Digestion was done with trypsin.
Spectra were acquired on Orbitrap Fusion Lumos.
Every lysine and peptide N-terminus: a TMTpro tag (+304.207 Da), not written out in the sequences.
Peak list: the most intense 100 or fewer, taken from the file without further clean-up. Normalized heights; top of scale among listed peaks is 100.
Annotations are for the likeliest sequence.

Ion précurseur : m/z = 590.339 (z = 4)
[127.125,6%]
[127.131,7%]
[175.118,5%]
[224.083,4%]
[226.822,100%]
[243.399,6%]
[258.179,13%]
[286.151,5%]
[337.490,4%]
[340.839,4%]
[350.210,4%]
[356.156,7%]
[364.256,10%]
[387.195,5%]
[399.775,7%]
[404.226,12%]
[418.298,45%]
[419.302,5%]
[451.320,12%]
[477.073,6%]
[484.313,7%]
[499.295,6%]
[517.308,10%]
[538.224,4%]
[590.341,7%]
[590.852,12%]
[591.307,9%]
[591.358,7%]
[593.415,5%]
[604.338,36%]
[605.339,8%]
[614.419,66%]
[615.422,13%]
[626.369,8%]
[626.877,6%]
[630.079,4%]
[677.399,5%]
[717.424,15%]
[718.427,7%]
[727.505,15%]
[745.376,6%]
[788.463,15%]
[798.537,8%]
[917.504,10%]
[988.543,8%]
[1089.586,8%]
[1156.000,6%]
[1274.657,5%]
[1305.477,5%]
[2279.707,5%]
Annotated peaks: reporter (127.13), reporter (127.13), y_1 (175.12), y_2-NH3 (286.15), y_6-H2O++ (350.21), y_3-NH3 (387.20), y_3 (404.23), b_1 (418.30), b_1 isotope (419.30), y_4-H2O (499.30), y_4 (517.31), precursor++++ (590.34), y_5 (604.34), y_5 isotope (605.34), b_3 (614.42), b_3 isotope (615.42), y_6 (717.42), y_6 isotope (718.43), b_4 (727.51), y_7 (788.46), b_5 (798.54), y_8 (917.50), y_9 (988.54), y_10 (1089.59), y_12 (1274.66)
Matches: {"IPVIAGTGANATAEAISLTQR": "99%"}
Calculated mass: 2357.3239 Da; Intensity explained: 56%; Backbone bonds with an ion: 14 of 20